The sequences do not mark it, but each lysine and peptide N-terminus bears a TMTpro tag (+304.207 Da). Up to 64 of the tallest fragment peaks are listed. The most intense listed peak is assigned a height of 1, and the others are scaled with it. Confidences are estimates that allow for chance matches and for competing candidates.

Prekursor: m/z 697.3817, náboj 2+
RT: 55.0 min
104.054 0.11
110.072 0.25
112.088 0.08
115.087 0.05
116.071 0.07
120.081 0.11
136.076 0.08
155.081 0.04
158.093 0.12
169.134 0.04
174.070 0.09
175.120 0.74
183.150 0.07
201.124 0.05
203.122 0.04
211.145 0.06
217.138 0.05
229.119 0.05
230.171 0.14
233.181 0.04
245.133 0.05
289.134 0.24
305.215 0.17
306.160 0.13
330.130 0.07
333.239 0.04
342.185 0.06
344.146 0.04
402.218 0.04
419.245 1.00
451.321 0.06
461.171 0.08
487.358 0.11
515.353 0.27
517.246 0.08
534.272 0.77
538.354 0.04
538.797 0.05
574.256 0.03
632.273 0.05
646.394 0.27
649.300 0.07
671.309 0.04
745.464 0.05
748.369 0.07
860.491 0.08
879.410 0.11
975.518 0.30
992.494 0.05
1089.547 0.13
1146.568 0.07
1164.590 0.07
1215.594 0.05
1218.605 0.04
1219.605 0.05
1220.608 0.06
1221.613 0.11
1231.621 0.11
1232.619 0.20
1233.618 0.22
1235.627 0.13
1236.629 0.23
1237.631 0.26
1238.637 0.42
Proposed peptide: PIMVDDIMR (0.99)
PTMs: only the fixed ones
Molecular formula: C54[13C]7H105N13[15N]2O17S2
Calculated mass: 1392.7430 Da
Intensity explained: 60%
Backbone bonds with an ion: 8 of 8
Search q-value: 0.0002
Residues the ladder does not order: none
Matched peaks: 104.054 (Imm-M), 112.088 (Imm-R-NH3), 158.093 (y1-NH3), 175.120 (y1), 201.124 (int(DI-CO)), 217.138 (int(IM-CO)), 229.119 (int(DI)), 245.133 (int(IM)), 289.134 (y2-NH3), 305.215 (cleaved tag), 306.160 (y2), 330.130 (int(VDD)), 344.146 (int(DDI)), 402.218 (y3-NH3), 419.245 (y3), 461.171 (int(MVDD)), 487.358 (a2), 515.353 (b2), 517.246 (y4-NH3), 534.272 (y4), 632.273 (y5-NH3), 646.394 (b3), 649.300 (y5), 745.464 (b4), 748.369 (y6), 860.491 (b5), 879.410 (y7), 975.518 (b6), 992.494 (y8)

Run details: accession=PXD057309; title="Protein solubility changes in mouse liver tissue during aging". Origin (species): Mus musculus. Recorded for this sample: run type: fraction series; material: liver; fraction: 40. Proteins were cut into peptides with trypsin. MS/MS on Orbitrap Exploris 480, fragmentation by HCD.